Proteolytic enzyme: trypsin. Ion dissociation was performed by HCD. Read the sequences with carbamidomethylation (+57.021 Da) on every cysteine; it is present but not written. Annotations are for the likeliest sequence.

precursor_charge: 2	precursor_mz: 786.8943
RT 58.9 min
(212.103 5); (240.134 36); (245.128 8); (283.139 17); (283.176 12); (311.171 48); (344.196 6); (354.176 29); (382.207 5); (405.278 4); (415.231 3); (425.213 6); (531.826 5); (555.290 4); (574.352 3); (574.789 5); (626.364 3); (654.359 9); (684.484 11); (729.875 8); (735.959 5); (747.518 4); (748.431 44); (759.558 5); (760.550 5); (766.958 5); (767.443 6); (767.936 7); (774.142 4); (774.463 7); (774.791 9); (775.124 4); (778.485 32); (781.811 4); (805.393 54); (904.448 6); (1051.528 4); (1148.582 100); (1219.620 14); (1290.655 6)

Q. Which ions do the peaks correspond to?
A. {"805.393": "y8+", "1051.528": "y10+ +FV", "1148.582": "y11+ +P", "574.789": "y11++", "1219.620": "y12+ +A", "1290.655": "y13+ +A", "729.875": "y15++ +PA", "212.103": "b2+ +[Carbamyl]-AP", "283.139": "b3+ +A", "354.176": "b4+ +A", "425.213": "b5+ +A", "240.134": "internal PAA", "245.128": "internal PF", "311.171": "internal PAAA", "344.196": "internal PFV", "415.231": "internal APFV", "555.290": "internal PAAAPF"}

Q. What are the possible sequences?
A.
#1 [Carbamyl]-APAAAPFVPFSGGGQR: confident